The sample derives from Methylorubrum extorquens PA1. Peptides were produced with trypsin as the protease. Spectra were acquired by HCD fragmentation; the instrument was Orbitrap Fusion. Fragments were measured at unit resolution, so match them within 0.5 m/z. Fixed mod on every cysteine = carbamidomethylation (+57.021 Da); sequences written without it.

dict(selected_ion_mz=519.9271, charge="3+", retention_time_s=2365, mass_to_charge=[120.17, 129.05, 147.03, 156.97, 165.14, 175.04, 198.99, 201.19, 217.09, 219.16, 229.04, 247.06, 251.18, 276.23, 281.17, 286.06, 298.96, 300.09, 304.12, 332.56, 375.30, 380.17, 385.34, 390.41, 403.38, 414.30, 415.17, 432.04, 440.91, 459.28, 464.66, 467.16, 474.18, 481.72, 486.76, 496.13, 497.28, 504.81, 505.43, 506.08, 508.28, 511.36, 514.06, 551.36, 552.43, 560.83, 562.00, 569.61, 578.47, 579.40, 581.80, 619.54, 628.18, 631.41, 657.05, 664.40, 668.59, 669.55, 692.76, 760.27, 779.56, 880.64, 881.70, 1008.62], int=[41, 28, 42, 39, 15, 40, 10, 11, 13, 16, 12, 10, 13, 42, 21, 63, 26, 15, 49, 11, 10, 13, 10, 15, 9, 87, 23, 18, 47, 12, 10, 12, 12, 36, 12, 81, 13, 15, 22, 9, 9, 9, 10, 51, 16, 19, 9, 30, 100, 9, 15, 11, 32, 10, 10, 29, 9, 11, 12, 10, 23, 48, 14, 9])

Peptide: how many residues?
Residues: 14.

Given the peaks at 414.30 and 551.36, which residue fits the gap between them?
The gap comes to 137.06. The residue that fits is histidine (H), residue mass 137.06.

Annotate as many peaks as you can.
{"414.30": "y4", "551.36": "y5", "664.40": "y6", "880.64": "y8", "440.91": "y8^2+", "1008.62": "y9", "578.47": "y10^2+", "628.18": "y11^2+", "304.12": "b3", "403.38": "b4", "657.05": "b12^2+", "286.06": "b3-H2O", "147.03": "a2", "175.04": "y1 or b2", "276.23": "a3 or y5^2+", "390.41": "y7^2+ or b7^2+", "692.76": "y12^2+ or b13^2+", "779.56": "y7 or b7", "514.06": "p-H2O^3+", "120.17": "imm F", "415.17": "y4 isotope", "552.43": "y5 isotope", "881.70": "y8 isotope"}

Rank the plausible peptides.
{"SSEVFQTDIHPAAR": "high"}

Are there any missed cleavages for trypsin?
Missed cleavages: none.

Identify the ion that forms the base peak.
m/z 578.47 is y10^2+: the last 10 residues (FQTDIHPAAR), charge 2+.

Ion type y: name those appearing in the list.
y4, y5, y6, y8, y9, y10 and y11.

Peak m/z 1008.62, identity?
m/z: 1008.62 | Ion: y9 | Description: the last 9 residues (QTDIHPAAR), charge 1+